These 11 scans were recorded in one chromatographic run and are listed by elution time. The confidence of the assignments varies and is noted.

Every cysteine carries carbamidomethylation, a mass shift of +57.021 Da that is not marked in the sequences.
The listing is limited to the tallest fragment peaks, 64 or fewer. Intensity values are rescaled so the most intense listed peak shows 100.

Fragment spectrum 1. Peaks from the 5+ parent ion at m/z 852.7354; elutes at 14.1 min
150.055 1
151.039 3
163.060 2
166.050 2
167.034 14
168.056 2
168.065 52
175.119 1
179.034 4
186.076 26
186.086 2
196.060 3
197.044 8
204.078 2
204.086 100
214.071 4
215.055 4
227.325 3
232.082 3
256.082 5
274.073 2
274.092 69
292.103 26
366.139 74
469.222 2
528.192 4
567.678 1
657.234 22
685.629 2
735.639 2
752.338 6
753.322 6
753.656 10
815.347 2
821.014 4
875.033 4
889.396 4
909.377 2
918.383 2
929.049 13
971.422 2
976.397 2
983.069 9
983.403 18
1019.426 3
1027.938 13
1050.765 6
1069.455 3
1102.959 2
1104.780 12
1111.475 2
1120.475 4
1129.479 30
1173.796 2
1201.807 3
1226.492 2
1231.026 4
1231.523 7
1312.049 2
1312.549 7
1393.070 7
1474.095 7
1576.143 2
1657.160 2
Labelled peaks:
y1 +R	175.119
y3 +YM	469.222
y6 +GPE	752.338
y7 +H	889.396
y13-17^2+	753.322
ox HexNAc-2H2O	168.065
ox HexNAc-H2O	186.076
ox HexNAc	204.086
ox NeuAc-H2O	274.092
ox NeuAc	292.103
ox HexHexNAc	366.139
ox Hex2HexNAc	528.192
ox HexHexNAcNeuAc	657.234
Y1^3+	685.629
Y1^2+	1027.938
Y2^2+	1129.479
Hits:
* NGTGHGNSTHHGPEYMR, carrying an N-glycan of composition HexNAc5Hex5NeuAc2 (+2407.852 Da) at an undetermined site (90%)
Measured neutral mass: 4258.641 Da

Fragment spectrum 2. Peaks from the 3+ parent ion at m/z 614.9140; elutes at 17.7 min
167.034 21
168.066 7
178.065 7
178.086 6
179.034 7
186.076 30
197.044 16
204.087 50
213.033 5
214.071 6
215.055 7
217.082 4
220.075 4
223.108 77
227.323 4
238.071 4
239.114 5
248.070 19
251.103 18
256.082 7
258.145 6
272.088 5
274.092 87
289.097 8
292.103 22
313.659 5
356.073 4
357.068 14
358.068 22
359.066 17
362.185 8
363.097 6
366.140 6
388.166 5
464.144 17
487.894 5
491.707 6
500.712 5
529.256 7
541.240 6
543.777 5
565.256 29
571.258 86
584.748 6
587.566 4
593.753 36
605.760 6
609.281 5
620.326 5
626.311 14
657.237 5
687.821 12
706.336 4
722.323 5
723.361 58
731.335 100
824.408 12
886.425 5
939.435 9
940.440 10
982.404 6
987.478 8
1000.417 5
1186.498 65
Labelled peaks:
y4	529.256
y5 +P	626.311
y5^2+	313.659
y6 +P	723.361
y6^2+	362.185
y7 +T	824.408
y8 +D	939.435
b2 +SC	248.070
b3 +D	363.097
b4 +T	464.144
y5-17	609.281
y6-17	706.336
a2	220.075
ox HexNAc-2H2O	168.066
ox HexNAc-H2O	186.076
ox HexNAc	204.087
ox NeuAc-H2O	274.092
ox NeuAc	292.103
ox HexHexNAc	366.140
Y0^2+	593.753
ox HexHexNAcNeuAc	657.237
Y0	1186.498
DT internal	217.082
y8 iso1	940.440
Hits:
* SCDTPPPCPR with O-linked sugar of composition HexNAc1Hex1NeuAc1 (+656.228 Da); the site is not settled (90%)
Measured neutral mass: 1841.720 Da

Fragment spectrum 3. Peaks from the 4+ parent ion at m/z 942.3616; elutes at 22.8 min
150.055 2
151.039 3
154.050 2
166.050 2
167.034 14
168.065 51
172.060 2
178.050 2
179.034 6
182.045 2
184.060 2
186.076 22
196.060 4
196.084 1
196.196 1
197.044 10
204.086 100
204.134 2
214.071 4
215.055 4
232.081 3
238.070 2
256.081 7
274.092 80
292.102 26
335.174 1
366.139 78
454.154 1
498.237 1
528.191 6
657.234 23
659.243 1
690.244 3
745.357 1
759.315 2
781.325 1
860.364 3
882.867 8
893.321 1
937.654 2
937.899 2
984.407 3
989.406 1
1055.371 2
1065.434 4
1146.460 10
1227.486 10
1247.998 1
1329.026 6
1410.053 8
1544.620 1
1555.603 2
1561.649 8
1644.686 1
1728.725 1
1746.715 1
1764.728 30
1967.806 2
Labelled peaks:
y2 +GK	204.134
y3 +M	335.174
y4 +Y	498.237
y6 +TC	759.315
y7 +T	860.364
y8 +E	989.406
b10	1227.486
ox HexNAc-2H2O	168.065
ox HexNAc-H2O	186.076
ox HexNAc	204.086
ox NeuAc-H2O	274.092
ox NeuAc	292.102
ox HexHexNAc	366.139
ox Hex2HexNAc	528.191
ox HexHexNAcNeuAc	657.234
Y0^2+	781.325
Y1^2+	882.867
Y2^2+	984.407
Y3^2+	1065.434
Y4^2+	1146.460
Y0	1561.649
Y1	1764.728
Y2	1967.806
Hits:
* ISEEN(HexNAc4Hex5NeuAc2)ETTCYMGK (90%)
Calculated monoisotopic mass: 3765.4161 Da
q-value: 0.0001
Measured neutral mass: 3765.417 Da
Order not shown by the fragments: I1-N5, T8-C9, G12-K13

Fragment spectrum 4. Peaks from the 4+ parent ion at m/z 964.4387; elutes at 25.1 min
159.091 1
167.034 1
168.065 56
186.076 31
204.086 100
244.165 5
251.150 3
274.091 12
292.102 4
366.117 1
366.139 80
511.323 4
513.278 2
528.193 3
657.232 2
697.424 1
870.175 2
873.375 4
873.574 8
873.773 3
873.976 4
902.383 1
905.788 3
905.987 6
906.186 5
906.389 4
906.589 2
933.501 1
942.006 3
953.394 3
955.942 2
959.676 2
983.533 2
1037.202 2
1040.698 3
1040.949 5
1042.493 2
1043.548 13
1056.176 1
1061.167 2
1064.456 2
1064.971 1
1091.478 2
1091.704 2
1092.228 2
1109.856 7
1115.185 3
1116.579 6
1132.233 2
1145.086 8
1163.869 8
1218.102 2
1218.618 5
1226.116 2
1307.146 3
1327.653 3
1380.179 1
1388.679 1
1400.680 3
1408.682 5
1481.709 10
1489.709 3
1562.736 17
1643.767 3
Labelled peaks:
y2 +PK	244.165
y5 +GPL	511.323
y7 +SV	697.424
b2 +LH	251.150
ox HexNAc-2H2O	168.065
ox HexNAc-H2O	186.076
ox HexNAc	204.086
ox HexHexNAc	366.139
ox Hex2HexNAc	528.193
Y0^2+	942.006
Y1^2+	1043.548
Y1+Fuc^2+	1116.579
Y2^2+	1145.086
Y2+Fuc^2+	1218.102
Y3^2+	1226.116
Y4^2+	1307.146
Hits:
* LHINHNNLTESVGPLPK carrying about 1972 Da of N-glycan of unsettled composition (90%)
Measured neutral mass: 3853.726 Da

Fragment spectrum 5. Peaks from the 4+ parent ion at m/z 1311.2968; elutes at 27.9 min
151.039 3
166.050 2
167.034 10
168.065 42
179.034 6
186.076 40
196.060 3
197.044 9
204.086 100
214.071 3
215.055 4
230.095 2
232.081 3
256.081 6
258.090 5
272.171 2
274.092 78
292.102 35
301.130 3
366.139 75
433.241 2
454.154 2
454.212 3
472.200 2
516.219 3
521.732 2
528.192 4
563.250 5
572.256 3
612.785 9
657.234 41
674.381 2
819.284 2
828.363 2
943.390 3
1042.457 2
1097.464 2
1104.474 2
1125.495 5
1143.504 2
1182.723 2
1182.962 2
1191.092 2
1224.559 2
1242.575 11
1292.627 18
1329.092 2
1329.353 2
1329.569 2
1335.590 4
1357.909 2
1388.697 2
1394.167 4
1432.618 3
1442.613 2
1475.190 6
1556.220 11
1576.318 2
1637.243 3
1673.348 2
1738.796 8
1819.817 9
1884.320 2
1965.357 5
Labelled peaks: nothing assigned
Hits: no reliable match
Measured neutral mass: 5241.158 Da

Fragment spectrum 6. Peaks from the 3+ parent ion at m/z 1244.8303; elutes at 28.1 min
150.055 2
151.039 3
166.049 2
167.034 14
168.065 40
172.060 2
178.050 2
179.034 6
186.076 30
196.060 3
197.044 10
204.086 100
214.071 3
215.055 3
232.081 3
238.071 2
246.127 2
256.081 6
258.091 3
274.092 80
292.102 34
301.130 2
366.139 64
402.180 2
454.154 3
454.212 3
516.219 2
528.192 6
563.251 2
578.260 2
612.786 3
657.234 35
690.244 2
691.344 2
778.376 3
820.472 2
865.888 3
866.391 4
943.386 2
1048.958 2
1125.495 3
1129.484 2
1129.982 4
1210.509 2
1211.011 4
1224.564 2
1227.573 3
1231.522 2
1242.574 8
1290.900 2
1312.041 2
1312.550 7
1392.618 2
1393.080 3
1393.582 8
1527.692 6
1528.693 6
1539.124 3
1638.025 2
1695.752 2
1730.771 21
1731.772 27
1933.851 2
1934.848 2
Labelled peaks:
y5	578.260
y6 +L	691.344
y7 +S	778.376
b3 +CIQ	402.180
a2	246.127
ox HexNAc-2H2O	168.065
ox HexNAc-H2O	186.076
ox HexNAc	204.086
ox NeuAc-H2O	274.092
ox NeuAc	292.102
ox HexHexNAc	366.139
ox Hex2HexNAc	528.192
ox HexHexNAcNeuAc	657.234
Y1^2+	865.888
Y4^2+	1129.484
Y0	1527.692
Y1	1730.771
Y2	1933.851
Y1^2+ iso1	866.391
Y4^2+ iso1	1129.982
Y0 iso1	1528.693
Y1 iso1	1731.772
Y2 iso1	1934.848
Hits:
* CIQAN(HexNAc4Hex5NeuAc2)YSLMENGK (90%)
Calculated monoisotopic mass: 3731.4582 Da
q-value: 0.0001
Measured neutral mass: 3731.469 Da
Order not shown by the fragments: C1-Q3, A4-Y6, M9-K13

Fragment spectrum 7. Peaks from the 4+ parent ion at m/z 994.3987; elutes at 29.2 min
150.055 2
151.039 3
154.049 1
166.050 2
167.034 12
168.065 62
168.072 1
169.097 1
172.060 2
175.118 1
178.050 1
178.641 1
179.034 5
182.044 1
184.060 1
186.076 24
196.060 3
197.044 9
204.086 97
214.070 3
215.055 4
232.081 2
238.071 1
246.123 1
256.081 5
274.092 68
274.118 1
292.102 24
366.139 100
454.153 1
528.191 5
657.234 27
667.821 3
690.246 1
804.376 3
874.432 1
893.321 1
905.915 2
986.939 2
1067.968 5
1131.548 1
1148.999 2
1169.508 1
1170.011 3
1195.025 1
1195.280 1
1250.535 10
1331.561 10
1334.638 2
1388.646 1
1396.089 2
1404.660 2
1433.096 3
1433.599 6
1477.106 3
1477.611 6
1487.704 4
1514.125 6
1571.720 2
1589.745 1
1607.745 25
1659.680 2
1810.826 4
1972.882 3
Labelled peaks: nothing assigned
Hits: unassigned
Measured neutral mass: 3973.566 Da

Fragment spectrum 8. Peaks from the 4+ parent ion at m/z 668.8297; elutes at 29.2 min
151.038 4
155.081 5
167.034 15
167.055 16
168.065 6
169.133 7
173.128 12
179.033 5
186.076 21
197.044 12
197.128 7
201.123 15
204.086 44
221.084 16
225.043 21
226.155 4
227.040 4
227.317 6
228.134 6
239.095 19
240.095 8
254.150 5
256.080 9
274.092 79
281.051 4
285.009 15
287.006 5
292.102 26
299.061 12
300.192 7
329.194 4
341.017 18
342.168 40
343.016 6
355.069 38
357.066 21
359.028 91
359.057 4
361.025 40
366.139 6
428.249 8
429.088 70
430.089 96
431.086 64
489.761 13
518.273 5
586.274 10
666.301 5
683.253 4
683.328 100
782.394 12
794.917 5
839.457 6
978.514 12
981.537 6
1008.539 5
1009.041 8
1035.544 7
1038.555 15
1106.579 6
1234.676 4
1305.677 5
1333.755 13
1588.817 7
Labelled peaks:
y3 +PGR	329.194
y5 +PC	586.274
y6 +P	683.328
y6^2+	342.168
y7 +V	782.394
y9 +PV	978.514
y9^2+	489.761
y10 +G	1035.544
y10^2+	518.273
y11 +A	1106.579
y14 +GAA	1305.677
y17 +PSV	1588.817
y17^2+	794.917
b2 +TV	201.123
b3 +V	300.192
b4 +Q	428.249
b9	839.457
b11 +AA	981.537
b12 +G	1038.555
b14 +PV	1234.676
b15 +V	1333.755
y6-17	666.301
a2	173.128
ox HexNAc-2H2O	168.065
ox HexNAc-H2O	186.076
ox HexNAc	204.086
ox NeuAc-H2O	274.092
ox NeuAc	292.102
ox HexHexNAc	366.139
Y0^2+	1008.539
GP internal	155.081
PV-28 internal	169.133
PV internal	197.128
VQ internal	228.134
GPV internal	254.150
Y0^2+ iso1	1009.041
Hits:
* TVVQPSVGAAAGPVVPPCPGR and O-linked sugar of composition HexNAc1Hex1NeuAc1 (+656.228 Da), position not fixed by the fragments (90%)
Measured neutral mass: 2671.290 Da

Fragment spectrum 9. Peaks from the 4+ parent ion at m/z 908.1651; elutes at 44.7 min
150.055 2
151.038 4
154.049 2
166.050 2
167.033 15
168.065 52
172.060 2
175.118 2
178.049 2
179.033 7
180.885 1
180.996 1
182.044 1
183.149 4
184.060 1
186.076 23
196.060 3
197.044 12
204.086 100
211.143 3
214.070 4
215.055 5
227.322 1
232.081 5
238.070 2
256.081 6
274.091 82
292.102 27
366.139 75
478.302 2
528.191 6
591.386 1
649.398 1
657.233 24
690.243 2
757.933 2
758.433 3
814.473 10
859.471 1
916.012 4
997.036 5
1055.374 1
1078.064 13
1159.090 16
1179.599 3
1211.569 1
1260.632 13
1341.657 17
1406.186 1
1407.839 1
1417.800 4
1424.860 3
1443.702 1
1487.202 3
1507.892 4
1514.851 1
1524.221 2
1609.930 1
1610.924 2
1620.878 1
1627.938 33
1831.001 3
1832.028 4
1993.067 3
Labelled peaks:
y1 +R	175.118
y5	649.398
b2 +LP	211.143
b5 +PGL	478.302
b6 +L	591.386
a2	183.149
ox HexNAc-2H2O	168.065
ox HexNAc-H2O	186.076
ox HexNAc	204.086
ox NeuAc-H2O	274.091
ox NeuAc	292.102
ox HexHexNAc	366.139
ox Hex2HexNAc	528.191
ox HexHexNAcNeuAc	657.233
Y1^2+	814.473
Y2^2+	916.012
Y3^2+	997.036
Y4^2+	1078.064
Y5^2+	1159.090
Y0	1424.860
Y1	1627.938
Y2	1831.001
Y3	1993.067
Hits:
* LPPGLLAN(HexNAc4Hex5NeuAc2)FTLLR (90%)
Calculated monoisotopic mass: 3628.6276 Da
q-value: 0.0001
Measured neutral mass: 3628.631 Da
Order not shown by the fragments: L1-P2, P3-L5, A7-N8, F9-L12

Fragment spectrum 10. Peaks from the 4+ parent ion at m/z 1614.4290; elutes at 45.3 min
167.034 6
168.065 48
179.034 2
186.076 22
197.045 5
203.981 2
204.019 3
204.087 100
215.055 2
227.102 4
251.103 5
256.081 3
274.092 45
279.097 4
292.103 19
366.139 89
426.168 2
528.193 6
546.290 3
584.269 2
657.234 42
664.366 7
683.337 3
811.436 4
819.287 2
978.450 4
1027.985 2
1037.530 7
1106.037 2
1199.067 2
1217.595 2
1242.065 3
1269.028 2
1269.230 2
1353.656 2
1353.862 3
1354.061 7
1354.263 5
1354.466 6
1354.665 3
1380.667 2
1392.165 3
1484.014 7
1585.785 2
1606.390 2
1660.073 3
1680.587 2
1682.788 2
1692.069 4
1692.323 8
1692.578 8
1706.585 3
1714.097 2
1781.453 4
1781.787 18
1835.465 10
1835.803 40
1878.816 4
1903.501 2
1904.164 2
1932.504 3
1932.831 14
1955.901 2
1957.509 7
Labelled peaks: nothing assigned
Hits: unidentified
Measured neutral mass: 6453.687 Da

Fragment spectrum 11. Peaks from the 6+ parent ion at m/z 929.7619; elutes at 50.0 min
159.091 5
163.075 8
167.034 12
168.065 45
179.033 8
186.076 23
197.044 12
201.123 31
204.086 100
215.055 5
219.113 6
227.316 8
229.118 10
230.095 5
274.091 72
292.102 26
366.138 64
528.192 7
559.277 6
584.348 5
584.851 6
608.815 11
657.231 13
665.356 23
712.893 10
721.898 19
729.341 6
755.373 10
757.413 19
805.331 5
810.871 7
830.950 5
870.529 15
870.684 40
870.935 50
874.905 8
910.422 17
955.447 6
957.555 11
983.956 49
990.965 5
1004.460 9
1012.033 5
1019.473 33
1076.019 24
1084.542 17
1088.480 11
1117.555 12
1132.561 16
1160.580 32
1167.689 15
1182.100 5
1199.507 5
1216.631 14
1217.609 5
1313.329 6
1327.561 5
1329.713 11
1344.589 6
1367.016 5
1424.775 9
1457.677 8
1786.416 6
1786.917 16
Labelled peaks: nothing assigned
Hits: no peptide assigned
Measured neutral mass: 5572.528 Da

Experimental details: Protease for the digest: trypsin. Fragmentation mode: HCD.